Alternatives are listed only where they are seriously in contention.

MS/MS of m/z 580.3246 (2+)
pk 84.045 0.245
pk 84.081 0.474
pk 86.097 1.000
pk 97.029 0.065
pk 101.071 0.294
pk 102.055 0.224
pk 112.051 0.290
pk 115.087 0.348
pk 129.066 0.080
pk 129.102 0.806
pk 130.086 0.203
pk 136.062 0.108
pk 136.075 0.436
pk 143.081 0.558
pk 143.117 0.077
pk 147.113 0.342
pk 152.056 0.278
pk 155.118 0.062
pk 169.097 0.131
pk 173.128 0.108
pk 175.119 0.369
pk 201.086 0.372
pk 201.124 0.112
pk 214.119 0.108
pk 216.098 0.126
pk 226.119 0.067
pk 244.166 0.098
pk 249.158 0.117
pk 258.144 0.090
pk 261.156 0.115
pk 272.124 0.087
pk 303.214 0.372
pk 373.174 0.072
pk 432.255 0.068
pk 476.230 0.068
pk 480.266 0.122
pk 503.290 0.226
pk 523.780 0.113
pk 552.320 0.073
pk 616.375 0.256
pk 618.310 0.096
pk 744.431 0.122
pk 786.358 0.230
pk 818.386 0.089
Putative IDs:
1) LSSQQLAEKR [99%]
Mods: none
Chemical formula: C48H86N16O17
Precursor mass error: -0.9 ppm
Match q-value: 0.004
Organism: Phaeocystis antarctica
Measured neutral mass: 1158.635 Da
Peaks accounted for: 86.10 (L/I immonium), 84.08 (K-NH3 immonium), 303.21 (y2), 175.12 (y1), 101.07 (Q immonium), 616.38 (y5), 84.05 (E-H2O immonium), 503.29 (y4), 102.06 (E immonium), 480.27 (y8++), 744.43 (y6), 523.78 (y9++), 201.12 (b2), 173.13 (a2), 432.26 (y3)

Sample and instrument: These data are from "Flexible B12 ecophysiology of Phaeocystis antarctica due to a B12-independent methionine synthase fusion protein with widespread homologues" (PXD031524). Species of origin: Phaeocystis antarctica. The study examines how the Antarctic haptophyte Phaeocystis antarctica responds to a matrix of iron and vitamin B12 conditions, testing whether it requires B12. Cultures were analysed by label-free shotgun proteomics with proteogenomics, which detected a B12-independent methionine synthase fusion protein (MetE-fusion). The protease here was trypsin. Spectrometer: Q Exactive.